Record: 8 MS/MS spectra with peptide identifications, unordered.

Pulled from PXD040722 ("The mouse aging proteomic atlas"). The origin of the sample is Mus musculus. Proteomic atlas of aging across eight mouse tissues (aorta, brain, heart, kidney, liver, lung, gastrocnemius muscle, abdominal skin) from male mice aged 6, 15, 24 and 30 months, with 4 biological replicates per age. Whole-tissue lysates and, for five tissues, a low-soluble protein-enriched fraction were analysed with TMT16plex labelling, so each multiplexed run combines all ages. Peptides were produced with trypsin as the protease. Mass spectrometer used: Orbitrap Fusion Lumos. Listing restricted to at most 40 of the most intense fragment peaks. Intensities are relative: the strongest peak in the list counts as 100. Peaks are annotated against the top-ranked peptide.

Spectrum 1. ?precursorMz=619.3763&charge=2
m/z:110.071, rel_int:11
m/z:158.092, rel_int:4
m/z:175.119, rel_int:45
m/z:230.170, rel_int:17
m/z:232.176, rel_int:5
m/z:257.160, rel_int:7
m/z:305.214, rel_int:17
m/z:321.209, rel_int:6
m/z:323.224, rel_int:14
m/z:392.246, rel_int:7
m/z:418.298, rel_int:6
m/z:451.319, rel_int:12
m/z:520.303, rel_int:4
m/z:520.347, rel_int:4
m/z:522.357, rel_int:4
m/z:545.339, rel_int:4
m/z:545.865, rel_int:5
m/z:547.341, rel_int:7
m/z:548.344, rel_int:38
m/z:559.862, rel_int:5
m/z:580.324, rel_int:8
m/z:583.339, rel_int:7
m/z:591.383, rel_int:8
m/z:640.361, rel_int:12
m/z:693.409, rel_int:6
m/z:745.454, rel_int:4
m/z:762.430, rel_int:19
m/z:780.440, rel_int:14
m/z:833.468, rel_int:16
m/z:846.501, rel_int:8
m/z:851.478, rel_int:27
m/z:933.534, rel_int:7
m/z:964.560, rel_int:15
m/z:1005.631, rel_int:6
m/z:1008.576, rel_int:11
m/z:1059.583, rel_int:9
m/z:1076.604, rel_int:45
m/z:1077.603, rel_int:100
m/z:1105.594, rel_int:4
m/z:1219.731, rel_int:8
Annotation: 158.092 y1-NH3; 175.119 y1; 257.160 y2-NH3; 305.214 whole tag; 392.246 b1; 545.339 y5; 580.324 b3; 693.409 b4; 745.454 y7; 762.430 b5-H2O; 780.440 b5; 833.468 b6-H2O; 846.501 y8; 851.478 b6; 964.560 b7
First choice: [+304.2071]-STSLSALVR - 0.99
Intensity explained: 37%; Bonds covered: 8 of 8; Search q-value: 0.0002; Measured neutral mass: 1236.738 Da; Order taken from the database: none

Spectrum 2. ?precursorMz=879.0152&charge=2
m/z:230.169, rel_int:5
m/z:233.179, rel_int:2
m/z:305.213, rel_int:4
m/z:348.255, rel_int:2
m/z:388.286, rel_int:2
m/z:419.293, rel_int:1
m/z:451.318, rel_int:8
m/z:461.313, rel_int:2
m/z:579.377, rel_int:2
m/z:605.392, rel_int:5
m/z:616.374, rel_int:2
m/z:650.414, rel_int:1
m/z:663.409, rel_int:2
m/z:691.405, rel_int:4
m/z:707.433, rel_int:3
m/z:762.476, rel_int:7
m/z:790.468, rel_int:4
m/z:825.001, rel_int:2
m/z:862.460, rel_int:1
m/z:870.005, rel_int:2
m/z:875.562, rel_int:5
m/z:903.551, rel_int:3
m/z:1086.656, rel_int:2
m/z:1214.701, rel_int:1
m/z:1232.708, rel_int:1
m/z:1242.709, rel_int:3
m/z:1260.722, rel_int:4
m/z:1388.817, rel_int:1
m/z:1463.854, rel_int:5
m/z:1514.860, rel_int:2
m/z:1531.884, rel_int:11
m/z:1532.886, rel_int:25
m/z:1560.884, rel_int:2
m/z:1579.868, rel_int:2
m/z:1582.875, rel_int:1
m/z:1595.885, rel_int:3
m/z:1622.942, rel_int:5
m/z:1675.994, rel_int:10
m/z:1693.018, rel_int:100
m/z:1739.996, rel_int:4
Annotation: 305.213 whole tag; 451.318 y1; 461.313 b1; 579.377 y2; 650.414 y3; 663.409 a3; 691.405 b3; 707.433 y4; 762.476 a4; 790.468 b4; 870.005 precursor-H2O^2+; 875.562 a5; 903.551 b5; 1232.708 y9-CH4SO; 1242.709 b9-CH4SO
First choice: [+304.2071]-RTEVLM[+15.9949]GAQK[+304.2071] - 0.90
Intensity explained: 20%; Bonds covered: 8 of 9; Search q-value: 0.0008; Measured neutral mass: 1756.016 Da; Order taken from the database: T2-E3

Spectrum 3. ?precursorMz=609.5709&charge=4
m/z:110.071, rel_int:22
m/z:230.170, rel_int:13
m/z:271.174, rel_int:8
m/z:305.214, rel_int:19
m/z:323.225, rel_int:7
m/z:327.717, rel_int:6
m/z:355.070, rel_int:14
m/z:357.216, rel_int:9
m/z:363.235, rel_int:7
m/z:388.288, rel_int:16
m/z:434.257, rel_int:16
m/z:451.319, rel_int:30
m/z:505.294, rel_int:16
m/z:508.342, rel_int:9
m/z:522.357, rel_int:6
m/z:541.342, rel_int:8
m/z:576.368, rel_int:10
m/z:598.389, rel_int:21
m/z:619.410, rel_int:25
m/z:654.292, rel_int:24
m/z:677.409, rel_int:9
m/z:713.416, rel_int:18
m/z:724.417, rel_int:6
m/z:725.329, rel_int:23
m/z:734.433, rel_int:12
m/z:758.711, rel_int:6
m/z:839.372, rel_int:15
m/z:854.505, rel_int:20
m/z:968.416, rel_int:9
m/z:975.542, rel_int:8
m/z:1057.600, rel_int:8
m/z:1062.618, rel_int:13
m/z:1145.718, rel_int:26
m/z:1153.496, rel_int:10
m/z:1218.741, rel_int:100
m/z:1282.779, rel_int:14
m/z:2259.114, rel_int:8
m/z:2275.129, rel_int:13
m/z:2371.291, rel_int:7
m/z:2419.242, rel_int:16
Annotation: 110.071 imm. H; 305.214 whole tag; 434.257 b1; 451.319 y1; 505.294 b2; 598.389 y2; 654.292 b3; 677.409 y6^2+; 713.416 y3; 725.329 b4; 734.433 y7^2+; 839.372 b5; 968.416 b6; 1145.718 y4; 1153.496 b8; 1282.779 y5
First choice: [+304.2071]-EAC[+45.9877]ANENAHK[+304.2071]DFK[+304.2071] - 0.90
Measured neutral mass: 2434.254 Da

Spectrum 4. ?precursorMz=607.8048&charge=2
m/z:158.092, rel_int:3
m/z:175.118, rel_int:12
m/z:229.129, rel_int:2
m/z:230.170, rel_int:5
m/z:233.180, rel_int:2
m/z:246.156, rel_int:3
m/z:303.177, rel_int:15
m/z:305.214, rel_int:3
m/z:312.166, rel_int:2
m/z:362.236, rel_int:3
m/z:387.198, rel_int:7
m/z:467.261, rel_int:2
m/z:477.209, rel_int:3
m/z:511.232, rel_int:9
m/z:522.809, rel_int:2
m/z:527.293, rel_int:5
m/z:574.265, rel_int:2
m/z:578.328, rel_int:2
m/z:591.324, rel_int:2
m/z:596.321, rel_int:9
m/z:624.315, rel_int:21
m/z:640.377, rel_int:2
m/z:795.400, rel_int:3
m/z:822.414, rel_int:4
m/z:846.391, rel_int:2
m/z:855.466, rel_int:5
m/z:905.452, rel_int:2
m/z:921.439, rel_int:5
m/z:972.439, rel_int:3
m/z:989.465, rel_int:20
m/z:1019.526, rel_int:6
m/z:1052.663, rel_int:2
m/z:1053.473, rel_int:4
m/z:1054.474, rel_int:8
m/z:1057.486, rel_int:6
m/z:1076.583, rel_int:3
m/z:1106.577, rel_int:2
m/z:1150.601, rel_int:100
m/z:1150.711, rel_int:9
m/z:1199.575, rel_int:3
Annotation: 158.092 y1-NH3; 175.118 y1; 229.129 y2-NH3; 246.156 y2; 305.214 whole tag; 362.236 b1; 477.209 y4-NH3; 511.232 b2; 527.293 y5-CH4SO; 574.265 y5-NH3; 596.321 a3; 624.315 b3; 640.377 y6-CH4SO; 822.414 b5; 905.452 b6-CH4SO
First choice: [+304.2071]-GC[+45.9877]IPTM[+15.9949]AR - 0.90
Measured neutral mass: 1213.595 Da

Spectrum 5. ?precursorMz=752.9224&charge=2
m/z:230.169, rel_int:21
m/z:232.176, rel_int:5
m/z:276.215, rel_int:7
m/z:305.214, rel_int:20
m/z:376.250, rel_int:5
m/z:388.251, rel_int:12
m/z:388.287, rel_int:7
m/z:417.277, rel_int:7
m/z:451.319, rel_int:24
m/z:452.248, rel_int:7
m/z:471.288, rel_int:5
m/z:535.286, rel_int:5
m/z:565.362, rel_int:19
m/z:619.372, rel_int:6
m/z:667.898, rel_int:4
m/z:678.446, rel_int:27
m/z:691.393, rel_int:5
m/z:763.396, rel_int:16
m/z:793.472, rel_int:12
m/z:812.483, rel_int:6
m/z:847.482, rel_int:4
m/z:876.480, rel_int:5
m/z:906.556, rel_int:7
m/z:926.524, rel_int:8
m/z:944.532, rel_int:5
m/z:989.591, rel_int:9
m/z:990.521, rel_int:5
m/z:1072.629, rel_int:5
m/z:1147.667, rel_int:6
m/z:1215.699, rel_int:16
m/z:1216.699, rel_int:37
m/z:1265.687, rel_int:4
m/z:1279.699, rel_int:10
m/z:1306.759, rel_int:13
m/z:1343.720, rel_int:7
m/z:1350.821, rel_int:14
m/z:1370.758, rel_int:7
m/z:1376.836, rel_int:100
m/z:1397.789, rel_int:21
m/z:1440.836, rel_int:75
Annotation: 305.214 whole tag; 451.319 y1; 452.248 b1; 535.286 b2-CH4SO; 565.362 y2; 678.446 y3; 763.396 b4-CH4SO; 793.472 y4; 876.480 b5-CH4SO; 906.556 y5; 989.591 y6-CH4SO; 990.521 b6-CH4SO
First choice: [+304.2071]-M[+15.9949]M[+15.9949]LDLNK[+304.2071] - 0.99
Intensity explained: 27%; Bonds covered: 6 of 6; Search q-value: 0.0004; Measured neutral mass: 1503.830 Da; Order taken from the database: none

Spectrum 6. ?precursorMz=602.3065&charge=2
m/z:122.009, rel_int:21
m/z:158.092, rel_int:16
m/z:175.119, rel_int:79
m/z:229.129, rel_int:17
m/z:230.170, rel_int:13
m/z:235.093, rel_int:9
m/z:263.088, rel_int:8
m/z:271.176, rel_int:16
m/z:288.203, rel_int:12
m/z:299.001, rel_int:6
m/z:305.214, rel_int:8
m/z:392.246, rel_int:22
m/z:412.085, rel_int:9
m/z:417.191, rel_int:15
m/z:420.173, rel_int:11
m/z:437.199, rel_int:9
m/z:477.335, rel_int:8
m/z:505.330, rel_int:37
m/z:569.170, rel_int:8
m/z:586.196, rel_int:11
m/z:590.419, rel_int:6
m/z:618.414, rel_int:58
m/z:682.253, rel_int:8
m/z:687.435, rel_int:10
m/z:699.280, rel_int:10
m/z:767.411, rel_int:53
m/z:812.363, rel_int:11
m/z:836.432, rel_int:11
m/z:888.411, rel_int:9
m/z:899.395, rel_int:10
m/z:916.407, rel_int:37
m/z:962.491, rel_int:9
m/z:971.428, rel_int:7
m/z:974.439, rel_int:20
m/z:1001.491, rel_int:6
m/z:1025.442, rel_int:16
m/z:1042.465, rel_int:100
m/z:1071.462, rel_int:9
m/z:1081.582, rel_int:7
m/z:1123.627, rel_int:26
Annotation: 158.092 y1-NH3; 175.119 y1; 235.093 int. LC[+45.9877]-CO; 263.088 int. LC[+45.9877]; 271.176 y2-NH3; 288.203 y2; 299.001 int. C[+45.9877]C[+45.9877]; 305.214 whole tag; 392.246 b1; 412.085 int. LC[+45.9877]C[+45.9877]; 420.173 y3-NH3; 437.199 y3; 477.335 a2; 505.330 b2; 569.170 y4-NH3; 586.196 y4; 590.419 a3; 618.414 b3; 682.253 y5-NH3; 699.280 y5; 767.411 b4; 812.363 y6; 888.411 a5; 916.407 b5
First choice: [+304.2071]-SILC[+45.9877]C[+45.9877]LR - 0.85 / [+304.2071]-SLLC[+45.9877]C[+45.9877]IR - 0.05
These differ only by I and L, which have the same mass.
Measured neutral mass: 1202.598 Da

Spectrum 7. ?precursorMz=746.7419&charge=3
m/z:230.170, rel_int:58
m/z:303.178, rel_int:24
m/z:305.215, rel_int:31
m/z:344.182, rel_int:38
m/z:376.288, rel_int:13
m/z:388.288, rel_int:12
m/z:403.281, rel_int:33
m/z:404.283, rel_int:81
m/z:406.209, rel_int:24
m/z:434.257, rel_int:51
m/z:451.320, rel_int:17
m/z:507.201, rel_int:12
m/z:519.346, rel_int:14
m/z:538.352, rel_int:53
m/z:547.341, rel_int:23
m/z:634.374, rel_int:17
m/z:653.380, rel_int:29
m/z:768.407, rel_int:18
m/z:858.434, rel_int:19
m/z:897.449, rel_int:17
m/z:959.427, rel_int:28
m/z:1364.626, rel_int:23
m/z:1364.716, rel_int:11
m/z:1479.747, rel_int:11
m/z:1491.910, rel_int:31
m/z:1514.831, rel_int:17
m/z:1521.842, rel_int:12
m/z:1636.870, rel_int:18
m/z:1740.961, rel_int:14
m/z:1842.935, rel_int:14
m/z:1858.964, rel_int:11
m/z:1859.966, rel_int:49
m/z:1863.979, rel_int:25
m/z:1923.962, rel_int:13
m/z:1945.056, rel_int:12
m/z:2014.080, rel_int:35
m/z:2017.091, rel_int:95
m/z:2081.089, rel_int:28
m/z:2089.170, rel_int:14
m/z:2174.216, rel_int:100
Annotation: 305.215 whole tag; 434.257 b1; 451.320 y1; 519.346 a2; 538.352 y2; 547.341 b2; 634.374 b3; 653.380 y3; 768.407 y4; 897.449 y5; 1521.842 b8-CH4SO; 1636.870 b9-CH4SO; 1740.961 y10-CH4SO
First choice: [+304.2071]-EISM[+15.9949]QK[+304.2071]EDDSK[+304.2071] - 0.99
Intensity explained: 27%; Bonds covered: 8 of 10; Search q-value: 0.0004; Measured neutral mass: 2237.204 Da; Order taken from the database: M4-K6

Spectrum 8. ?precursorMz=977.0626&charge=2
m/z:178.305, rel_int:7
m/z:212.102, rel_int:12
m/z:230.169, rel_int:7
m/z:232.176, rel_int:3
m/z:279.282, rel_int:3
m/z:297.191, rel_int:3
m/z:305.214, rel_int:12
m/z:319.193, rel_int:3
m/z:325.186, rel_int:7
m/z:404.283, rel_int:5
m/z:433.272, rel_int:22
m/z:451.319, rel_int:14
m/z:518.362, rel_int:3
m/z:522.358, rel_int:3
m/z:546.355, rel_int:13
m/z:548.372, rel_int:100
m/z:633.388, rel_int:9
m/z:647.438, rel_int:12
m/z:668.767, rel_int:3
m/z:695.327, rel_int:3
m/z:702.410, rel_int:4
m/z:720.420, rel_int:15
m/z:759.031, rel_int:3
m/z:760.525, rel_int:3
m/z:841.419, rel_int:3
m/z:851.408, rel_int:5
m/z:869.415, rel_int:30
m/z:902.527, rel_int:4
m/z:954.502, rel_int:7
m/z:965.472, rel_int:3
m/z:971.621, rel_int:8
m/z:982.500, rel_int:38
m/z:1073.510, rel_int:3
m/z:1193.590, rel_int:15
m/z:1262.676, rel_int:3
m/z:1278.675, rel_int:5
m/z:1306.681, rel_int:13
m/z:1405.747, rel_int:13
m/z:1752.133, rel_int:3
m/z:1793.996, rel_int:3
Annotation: 212.102 int. PN; 305.214 whole tag; 325.186 int. LPN; 433.272 b1; 451.319 y1; 518.362 a2; 546.355 b2; 548.372 y2; 633.388 b3; 647.438 y3; 702.410 b4-H2O; 720.420 b4; 760.525 y4; 841.419 a5; 851.408 b5-H2O; 869.415 b5; 954.502 a6; 965.472 b6-NH3; 971.621 y6; 982.500 b6; 1193.590 b8; 1306.681 b9; 1405.747 b10
First choice: [+304.2071]-QLSSC[+45.9877]LPNIVPK[+304.2071] - 0.90
Measured neutral mass: 1952.111 Da